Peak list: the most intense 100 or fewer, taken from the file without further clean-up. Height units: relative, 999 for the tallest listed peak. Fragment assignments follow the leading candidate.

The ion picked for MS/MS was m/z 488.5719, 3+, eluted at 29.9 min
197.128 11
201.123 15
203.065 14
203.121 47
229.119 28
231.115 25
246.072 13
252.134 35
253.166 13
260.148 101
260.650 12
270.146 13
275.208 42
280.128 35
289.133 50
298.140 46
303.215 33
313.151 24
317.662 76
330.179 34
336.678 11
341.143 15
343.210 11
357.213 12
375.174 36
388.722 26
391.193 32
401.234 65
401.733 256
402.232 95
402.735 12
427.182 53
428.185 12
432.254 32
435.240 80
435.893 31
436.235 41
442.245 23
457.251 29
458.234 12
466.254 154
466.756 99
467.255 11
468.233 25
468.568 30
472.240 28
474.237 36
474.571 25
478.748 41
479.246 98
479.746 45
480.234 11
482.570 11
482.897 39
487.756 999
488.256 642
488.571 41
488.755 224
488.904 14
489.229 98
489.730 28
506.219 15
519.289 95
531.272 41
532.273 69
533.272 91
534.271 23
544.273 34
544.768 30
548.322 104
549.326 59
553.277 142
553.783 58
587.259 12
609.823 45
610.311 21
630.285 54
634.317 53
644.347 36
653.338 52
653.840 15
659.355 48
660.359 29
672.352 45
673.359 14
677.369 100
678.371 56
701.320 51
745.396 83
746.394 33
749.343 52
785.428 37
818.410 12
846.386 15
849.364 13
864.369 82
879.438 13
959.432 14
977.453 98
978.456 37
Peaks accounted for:
* 303.215 = y2
* 432.254 = y3
* 519.289 = y4
* 260.148 = y4++
* 634.317 = y5
* 317.662 = y5++
* 749.343 = y6
* 375.174 = y6++
* 864.369 = y7
* 977.453 = y8
* 553.277 = y9++
* 609.823 = y10++
* 653.338 = y11++
* 435.893 = y11+++
* 246.072 = b2
* 544.273 = y9-H2O++
* 341.143 = b3-H2O
* 482.570 = prec-H2O+++
* 482.897 = prec-NH3+++
* 488.571 = prec+++
* 357.213 = internal-KLD
* 472.240 = internal-KLDD
* 260.650 = y4++ isotope
* 488.904 = prec+++ isotope
* 553.783 = y9++ isotope
* 653.840 = y11++ isotope
* 978.456 = y8 isotope
Possible identities:
1) [+43.0058]-DSIKLDDDSERK: 99%
Modified residues: carbamylation on the N-terminus; Calculated monoisotopic mass: 1462.6900 Da; Explained intensity: 20%; Backbone bonds with an ion: 10 of 11; Protein match: Cullin-associated NEDD8-dissociated protein 1 (CAND1, Q86VP6); Organism: Homo sapiens; Neutral mass: 1462.694 Da; Order not fixed by the main ion series: R11-K12

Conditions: The material is from Homo sapiens. Conditions of this sample: run type: fraction series; material: cell lysate tryptic digest; method: 2D SCX-RP UHPLC-MS/MS, short gradients; fraction: SCX 20 mM salt step. Peptides were produced with trypsin as the protease. Fragment ions were generated by HCD.